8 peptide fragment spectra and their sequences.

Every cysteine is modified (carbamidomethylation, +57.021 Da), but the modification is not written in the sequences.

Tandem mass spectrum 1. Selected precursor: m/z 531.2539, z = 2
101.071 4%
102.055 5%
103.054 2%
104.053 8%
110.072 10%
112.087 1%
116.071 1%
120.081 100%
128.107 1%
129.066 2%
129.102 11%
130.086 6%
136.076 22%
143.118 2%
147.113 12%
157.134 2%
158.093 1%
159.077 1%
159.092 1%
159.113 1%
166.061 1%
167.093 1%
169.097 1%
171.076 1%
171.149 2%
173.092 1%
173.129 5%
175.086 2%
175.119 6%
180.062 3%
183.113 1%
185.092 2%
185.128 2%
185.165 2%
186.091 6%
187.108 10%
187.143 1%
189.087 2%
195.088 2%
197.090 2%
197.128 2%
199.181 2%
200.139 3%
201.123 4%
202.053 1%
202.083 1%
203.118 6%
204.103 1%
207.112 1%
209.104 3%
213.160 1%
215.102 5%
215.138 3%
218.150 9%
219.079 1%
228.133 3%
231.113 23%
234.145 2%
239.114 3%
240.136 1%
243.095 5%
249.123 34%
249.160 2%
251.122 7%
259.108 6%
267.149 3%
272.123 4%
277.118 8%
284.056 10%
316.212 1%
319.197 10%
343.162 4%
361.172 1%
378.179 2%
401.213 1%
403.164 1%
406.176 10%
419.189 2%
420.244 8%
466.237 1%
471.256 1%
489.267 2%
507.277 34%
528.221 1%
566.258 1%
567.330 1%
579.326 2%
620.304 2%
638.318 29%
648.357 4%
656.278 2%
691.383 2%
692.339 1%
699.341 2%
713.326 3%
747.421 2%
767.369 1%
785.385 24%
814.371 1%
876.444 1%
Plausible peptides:
1) EFFMSTTAK - very high
Formula: C48H72N10O15S
Theoretical neutral mass: 1060.4899 Da
Precursor error: +3.1 ppm
Matched intensity: 59%
Backbone bonds with an ion: 7 of 8
Taxon: Danio rerio
Stretches of unproven order: E1-F2
Fragment assignments:
102.055	a1
104.053	M immonium
120.081	F immonium
129.102	y1-H2O
130.086	y1-NH3
147.113	y1
171.076	int. ST-H2O
173.092	int. TA
189.087	int. ST
200.139	y2-H2O
201.123	y2-NH3
218.150	y2
219.079	int. MS
249.123	a2
259.108	b2-H2O
277.118	b2
319.197	y3
361.172	int. STTA
406.176	b3-H2O
420.244	y4
489.267	y5-H2O
507.277	y5
620.304	y6-H2O
638.318	y6
767.369	y7-H2O
785.385	y7

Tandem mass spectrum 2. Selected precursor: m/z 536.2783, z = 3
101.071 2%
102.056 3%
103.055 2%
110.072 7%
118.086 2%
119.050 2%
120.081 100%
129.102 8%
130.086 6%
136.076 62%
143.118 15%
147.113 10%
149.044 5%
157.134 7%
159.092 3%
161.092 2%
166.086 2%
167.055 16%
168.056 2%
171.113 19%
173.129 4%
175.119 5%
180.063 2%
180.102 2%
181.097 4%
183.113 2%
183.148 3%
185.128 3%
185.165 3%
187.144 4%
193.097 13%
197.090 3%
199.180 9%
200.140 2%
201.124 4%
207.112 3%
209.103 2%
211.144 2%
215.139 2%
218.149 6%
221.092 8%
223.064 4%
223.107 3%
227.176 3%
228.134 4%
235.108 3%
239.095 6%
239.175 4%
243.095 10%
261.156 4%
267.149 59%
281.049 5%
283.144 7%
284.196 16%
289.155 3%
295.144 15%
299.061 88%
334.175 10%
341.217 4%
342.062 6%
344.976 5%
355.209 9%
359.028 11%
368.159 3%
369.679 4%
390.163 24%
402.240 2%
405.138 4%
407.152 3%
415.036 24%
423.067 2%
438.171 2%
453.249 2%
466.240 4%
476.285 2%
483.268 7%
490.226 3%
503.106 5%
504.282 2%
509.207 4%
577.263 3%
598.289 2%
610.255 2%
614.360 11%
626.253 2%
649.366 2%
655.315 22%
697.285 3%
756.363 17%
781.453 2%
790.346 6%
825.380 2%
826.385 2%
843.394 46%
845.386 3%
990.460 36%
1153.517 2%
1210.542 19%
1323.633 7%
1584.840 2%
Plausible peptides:
1) LGILGYFSTGDQHAK - very high
Formula: C73H111N19O22
Theoretical neutral mass: 1605.8151 Da
Precursor error: -1.3 ppm
Matched intensity: 54%
Backbone bonds with an ion: 13 of 14
Taxon: Danio rerio
Stretches of unproven order: L1-G2
Fragment assignments:
101.071	Q immonium
110.072	H immonium
120.081	F immonium
129.102	y1-H2O
130.086	y1-NH3
136.076	Y immonium
143.118	a2
147.113	y1
171.113	b2
193.097	int. GY-CO
199.180	int. IL-CO
200.140	y2-H2O
201.124	y2-NH3
207.112	int. FS-CO
209.103	int. HA
218.149	y2
221.092	int. GY
227.176	int. IL
235.108	int. FS
284.196	b3
334.175	int. LGY
341.217	int. GILG
355.209	y3
368.159	int. GYF
369.679	y7-H2O²⁺
438.171	int. GDQH
466.240	y4-NH3
483.268	y4
577.263	y10²⁺
598.289	y5
655.315	y6
756.363	y7
825.380	y8-H2O
843.394	y8
990.460	y9
1153.517	y10
1210.542	y11
1323.633	y12

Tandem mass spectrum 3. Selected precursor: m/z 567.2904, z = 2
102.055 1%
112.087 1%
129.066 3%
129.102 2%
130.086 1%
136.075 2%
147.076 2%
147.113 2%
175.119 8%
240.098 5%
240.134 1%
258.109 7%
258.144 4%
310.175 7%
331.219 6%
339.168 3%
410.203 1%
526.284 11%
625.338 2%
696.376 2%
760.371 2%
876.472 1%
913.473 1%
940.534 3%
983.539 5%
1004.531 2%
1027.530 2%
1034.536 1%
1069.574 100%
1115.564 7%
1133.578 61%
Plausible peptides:
1) EQVAM(ox)VERR - high
Formula: C45H80N16O16S
Theoretical neutral mass: 1132.5659 Da
Precursor error: +0.3 ppm
Matched intensity: 39%
Backbone bonds with an ion: 4 of 8
Stretches of unproven order: V3-E7
Fragment assignments:
102.055	a1
112.087	R-NH3 immonium
175.119	y1
240.098	b2-H2O
258.109	b2
331.219	y2
339.168	b3-H2O
410.203	b4-H2O
760.371	y6-NH3
876.472	y7
940.534	y8-CH4SO
1004.531	y8
1133.578	p

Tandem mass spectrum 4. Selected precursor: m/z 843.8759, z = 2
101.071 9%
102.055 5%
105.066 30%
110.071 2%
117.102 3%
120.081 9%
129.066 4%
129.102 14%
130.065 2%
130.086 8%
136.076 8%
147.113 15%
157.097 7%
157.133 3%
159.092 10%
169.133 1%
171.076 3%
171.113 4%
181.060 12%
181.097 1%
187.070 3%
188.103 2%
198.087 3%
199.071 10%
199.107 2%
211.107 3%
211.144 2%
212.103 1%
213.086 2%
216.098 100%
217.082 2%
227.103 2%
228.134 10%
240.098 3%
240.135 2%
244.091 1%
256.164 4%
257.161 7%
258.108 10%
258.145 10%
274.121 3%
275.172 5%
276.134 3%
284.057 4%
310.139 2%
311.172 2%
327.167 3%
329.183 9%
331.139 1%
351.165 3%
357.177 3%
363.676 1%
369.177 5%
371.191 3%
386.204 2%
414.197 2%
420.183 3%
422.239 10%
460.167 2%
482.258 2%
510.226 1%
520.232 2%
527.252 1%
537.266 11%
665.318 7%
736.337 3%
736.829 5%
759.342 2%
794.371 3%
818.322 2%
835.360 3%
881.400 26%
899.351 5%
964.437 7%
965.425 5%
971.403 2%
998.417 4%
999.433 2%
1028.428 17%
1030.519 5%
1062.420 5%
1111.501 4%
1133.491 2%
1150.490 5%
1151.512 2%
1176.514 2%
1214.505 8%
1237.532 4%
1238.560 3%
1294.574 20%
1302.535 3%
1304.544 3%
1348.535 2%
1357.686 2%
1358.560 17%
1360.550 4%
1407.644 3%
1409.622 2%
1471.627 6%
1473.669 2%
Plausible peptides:
1) SQLGSWM(ox)SEQDFQK - very high
Formula: C72H107N19O26S
Theoretical neutral mass: 1685.7355 Da
Precursor error: +1.0 ppm
Matched intensity: 66%
Backbone bonds with an ion: 12 of 13
Taxon: Danio rerio
Stretches of unproven order: S1-Q2
Fragment assignments:
101.071	Q immonium
102.055	E immonium
120.081	F immonium
129.102	y1-H2O
130.086	y1-NH3
147.113	y1
159.092	W immonium
171.113	int. LG
188.103	a2
198.087	b2-H2O
199.071	b2-NH3
216.098	b2
217.082	int. SE
240.098	int. EQ-H2O
244.091	int. QD
257.161	y2-H2O
258.108	int. EQ
258.145	y2-NH3
275.172	y2
276.134	int. FQ
311.172	b3-H2O
329.183	b3
331.139	int. GSW
369.177	b4-NH3
386.204	b4
422.239	y3
460.167	int. SEQD
520.232	y4-NH3
537.266	y4
665.318	y5
736.337	y12²⁺
794.371	y6
835.360	p-NH3²⁺
881.400	y7
964.437	y8-CH4SO
1028.428	y8
1150.490	b10
1214.505	y9
1294.574	y11-CH4SO
1358.560	y11
1407.644	y12-CH4SO
1471.627	y12

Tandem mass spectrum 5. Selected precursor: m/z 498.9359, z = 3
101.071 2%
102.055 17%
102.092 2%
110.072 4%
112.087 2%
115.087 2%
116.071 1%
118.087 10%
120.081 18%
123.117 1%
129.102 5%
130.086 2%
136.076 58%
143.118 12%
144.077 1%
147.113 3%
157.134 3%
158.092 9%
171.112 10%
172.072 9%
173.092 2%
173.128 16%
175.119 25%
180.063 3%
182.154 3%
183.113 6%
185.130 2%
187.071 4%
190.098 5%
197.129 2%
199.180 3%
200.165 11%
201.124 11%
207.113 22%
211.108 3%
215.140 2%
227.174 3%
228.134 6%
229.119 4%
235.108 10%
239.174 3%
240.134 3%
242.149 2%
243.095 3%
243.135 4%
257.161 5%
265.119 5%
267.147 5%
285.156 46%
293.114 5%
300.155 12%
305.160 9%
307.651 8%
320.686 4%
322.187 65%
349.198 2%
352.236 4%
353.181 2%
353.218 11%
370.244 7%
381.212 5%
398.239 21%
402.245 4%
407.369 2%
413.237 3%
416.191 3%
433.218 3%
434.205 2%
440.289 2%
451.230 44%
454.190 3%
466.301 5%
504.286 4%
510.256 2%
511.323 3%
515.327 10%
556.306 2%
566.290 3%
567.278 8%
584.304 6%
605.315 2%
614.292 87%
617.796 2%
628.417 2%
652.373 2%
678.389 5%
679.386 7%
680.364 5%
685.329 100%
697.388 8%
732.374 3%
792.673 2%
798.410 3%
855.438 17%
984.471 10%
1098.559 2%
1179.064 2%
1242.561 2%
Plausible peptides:
1) INGLIEGLAYEFR - very high
Formula: C69H107N17O20
Theoretical neutral mass: 1493.7878 Da
Precursor error: -1.3 ppm
Matched intensity: 77%
Backbone bonds with an ion: 11 of 12
Taxon: Danio rerio
Stretches of unproven order: I1-N2
Fragment assignments:
102.055	E immonium
112.087	R-NH3 immonium
120.081	F immonium
136.076	Y immonium
143.118	int. GL-CO
144.077	int. NG-CO
157.134	int. LA-CO
158.092	y1-NH3
171.112	int. GL
172.072	int. NG
175.119	y1
185.130	int. LA
187.071	int. EG
199.180	int. LI-CO
207.113	int. AY-CO
211.108	b2-NH3
215.140	int. IE-CO
227.174	int. LI
228.134	b2
235.108	int. AY
242.149	int. GLA
243.135	int. IE
257.161	a3
265.119	int. YE-CO
267.147	b3-H2O
285.156	b3
293.114	int. YE
300.155	int. IEG
305.160	y2-NH3
307.651	y4²⁺
322.187	y2
370.244	a4
381.212	b4-NH3
398.239	b4
413.237	int. GLIE
433.218	y3-H2O
434.205	y3-NH3
451.230	y3
511.323	b5
614.292	y4
680.364	b7-NH3
685.329	y5
697.388	b7
798.410	y6
855.438	y7
984.471	y8

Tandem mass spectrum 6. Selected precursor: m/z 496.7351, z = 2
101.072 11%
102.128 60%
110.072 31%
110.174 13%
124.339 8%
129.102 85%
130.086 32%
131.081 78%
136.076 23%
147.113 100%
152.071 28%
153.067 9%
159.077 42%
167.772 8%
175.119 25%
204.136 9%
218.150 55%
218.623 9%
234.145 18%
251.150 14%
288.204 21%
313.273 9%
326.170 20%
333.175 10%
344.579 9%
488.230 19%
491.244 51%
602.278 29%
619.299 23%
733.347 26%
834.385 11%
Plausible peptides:
1) SATNQGTDAK - very high
Formula: C38H65N13O18
Theoretical neutral mass: 991.4571 Da
Precursor error: -1.4 ppm
Matched intensity: 64%
Backbone bonds with an ion: 7 of 9
Taxon: Danio rerio
Stretches of unproven order: S1-A2, G6-T7
Fragment assignments:
101.072	Q immonium
129.102	y1-H2O
130.086	y1-NH3
131.081	a2
147.113	y1
159.077	b2
218.150	y2
333.175	y3
488.230	p-NH3²⁺
491.244	y5
602.278	y6-NH3
619.299	y6
733.347	y7
834.385	y8

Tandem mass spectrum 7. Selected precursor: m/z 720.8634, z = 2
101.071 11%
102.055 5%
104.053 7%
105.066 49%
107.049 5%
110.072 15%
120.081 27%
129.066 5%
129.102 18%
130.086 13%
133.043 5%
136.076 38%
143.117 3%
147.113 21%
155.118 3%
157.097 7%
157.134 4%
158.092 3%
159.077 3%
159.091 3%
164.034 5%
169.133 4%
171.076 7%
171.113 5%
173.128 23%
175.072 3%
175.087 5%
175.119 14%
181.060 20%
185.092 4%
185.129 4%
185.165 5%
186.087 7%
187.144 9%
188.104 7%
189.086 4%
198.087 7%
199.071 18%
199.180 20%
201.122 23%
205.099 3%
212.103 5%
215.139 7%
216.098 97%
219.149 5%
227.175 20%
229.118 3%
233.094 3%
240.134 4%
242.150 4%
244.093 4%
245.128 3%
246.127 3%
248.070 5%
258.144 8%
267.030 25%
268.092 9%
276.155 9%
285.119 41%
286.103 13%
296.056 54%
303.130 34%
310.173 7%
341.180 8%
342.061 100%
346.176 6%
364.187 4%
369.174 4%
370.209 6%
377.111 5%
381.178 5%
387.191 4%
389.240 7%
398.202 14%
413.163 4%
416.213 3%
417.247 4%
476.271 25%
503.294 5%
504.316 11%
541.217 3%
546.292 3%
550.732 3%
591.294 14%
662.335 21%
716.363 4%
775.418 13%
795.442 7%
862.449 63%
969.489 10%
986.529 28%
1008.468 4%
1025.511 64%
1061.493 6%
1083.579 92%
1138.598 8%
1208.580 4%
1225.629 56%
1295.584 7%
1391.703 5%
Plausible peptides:
1) SQSLYSLADSLEK - very high
Formula: C62H101N15O24
Theoretical neutral mass: 1439.7144 Da
Precursor error: -1.5 ppm
Matched intensity: 48%
Backbone bonds with an ion: 11 of 12
Taxon: Danio rerio
Stretches of unproven order: S1-Q2
Fragment assignments:
101.071	Q immonium
102.055	E immonium
129.102	y1-H2O
130.086	y1-NH3
136.076	Y immonium
147.113	y1
157.134	int. LA-CO
173.128	int. SL-CO
185.129	int. LA
188.104	a2
198.087	b2-H2O
199.071	b2-NH3
201.122	int. SL
216.098	b2
258.144	y2-H2O
276.155	y2
285.119	b3-H2O
286.103	b3-NH3
303.130	b3
346.176	int. SLY-H2O
364.187	int. SLY
389.240	y3
398.202	b4-H2O
416.213	b4
476.271	y4
591.294	y5
662.335	y6
775.418	y7
862.449	y8
1025.511	y9
1138.598	y10
1225.629	y11

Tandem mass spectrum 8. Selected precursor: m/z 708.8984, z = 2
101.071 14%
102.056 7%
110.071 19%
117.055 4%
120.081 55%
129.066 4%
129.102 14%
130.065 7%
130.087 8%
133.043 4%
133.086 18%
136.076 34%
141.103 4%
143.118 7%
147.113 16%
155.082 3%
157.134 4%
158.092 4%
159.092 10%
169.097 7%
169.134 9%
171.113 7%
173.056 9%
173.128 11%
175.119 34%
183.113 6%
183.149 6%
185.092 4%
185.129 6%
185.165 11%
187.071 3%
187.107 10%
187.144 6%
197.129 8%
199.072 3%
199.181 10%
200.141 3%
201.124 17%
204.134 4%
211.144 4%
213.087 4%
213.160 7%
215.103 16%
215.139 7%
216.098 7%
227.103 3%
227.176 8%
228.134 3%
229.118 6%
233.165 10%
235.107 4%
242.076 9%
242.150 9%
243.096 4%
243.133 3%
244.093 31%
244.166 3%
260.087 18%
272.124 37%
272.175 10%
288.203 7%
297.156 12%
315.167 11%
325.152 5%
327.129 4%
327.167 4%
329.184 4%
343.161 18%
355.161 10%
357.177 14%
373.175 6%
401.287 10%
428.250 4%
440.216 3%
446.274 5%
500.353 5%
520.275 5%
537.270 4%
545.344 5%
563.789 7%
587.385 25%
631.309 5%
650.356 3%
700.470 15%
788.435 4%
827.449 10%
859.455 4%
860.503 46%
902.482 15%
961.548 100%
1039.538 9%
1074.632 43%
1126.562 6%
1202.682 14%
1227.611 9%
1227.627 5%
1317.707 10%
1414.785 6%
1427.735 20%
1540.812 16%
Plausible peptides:
1) VDGALTCLSVLLR - very high
Formula: C61H109N17O19S
Theoretical neutral mass: 1415.7806 Da
Precursor error: +1.1 ppm
Matched intensity: 42%
Backbone bonds with an ion: 12 of 12
Taxon: Danio rerio
Stretches of unproven order: none
Fragment assignments:
133.043	C(cam) immonium
158.092	y1-NH3
175.119	y1
187.107	a2
215.103	b2
242.150	int. GAL
244.093	int. DGA
272.124	b3
288.203	y2
315.167	a4
325.152	b4-H2O
343.161	b4
357.177	int. DGAL
401.287	y3
500.353	y4
587.385	y5
650.356	y12-H2O²⁺
700.470	y6
860.503	y7
961.548	y8
1074.632	y9
1202.682	y11
1317.707	y12

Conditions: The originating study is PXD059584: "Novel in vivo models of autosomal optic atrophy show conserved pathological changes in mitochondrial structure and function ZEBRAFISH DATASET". The sample under study is from Danio rerio. Digestion protease: trypsin. Data were collected on Q Exactive. Fragment m/z values are singly charged equivalents where a charge could be assigned, and as recorded otherwise.